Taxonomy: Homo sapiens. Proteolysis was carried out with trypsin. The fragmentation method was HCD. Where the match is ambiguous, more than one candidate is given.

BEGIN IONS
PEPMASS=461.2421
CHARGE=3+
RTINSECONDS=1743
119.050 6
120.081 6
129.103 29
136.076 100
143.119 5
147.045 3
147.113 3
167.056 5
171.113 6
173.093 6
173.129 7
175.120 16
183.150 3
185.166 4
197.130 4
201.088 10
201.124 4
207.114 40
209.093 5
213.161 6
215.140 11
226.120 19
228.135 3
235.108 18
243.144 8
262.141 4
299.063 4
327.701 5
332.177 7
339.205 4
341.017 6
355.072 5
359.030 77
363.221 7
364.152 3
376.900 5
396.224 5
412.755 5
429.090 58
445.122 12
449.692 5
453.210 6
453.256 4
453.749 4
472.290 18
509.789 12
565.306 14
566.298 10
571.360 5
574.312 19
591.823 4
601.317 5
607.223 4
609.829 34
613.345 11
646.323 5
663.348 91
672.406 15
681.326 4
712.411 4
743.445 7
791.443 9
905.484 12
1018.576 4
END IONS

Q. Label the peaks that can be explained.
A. y1 at 175.120, y3 at 453.210, y4 at 566.298, y5 at 663.348, y5 2+ at 332.177, y6 at 791.443, y6 2+ at 396.224, y7 at 905.484, y8 at 1018.576, y8 2+ at 509.789, y9 2+ at 574.312, y10 2+ at 609.829, b2 at 235.108, b3 at 364.152, y5-NH3 at 646.323, y9-H2O 2+ at 565.306, y10-NH3 2+ at 601.317, a2 at 207.114, AE-CO internal at 173.093, AE internal at 201.088, LN internal at 228.135, NK internal at 243.144, imm(Y) at 136.076

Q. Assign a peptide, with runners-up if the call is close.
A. YAELNKPLYDR [almost certain]

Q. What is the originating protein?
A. Nucleosome assembly protein 1-like 3 (NAP1L3, Q99457), residues 136 to 146.

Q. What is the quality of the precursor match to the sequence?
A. Calc. m/z 461.2419, error +0.5 ppm.

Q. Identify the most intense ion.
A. m/z 136.076 is identified as imm(Y), representing the immonium ion of tyrosine.

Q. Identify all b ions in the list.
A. b2 and b3.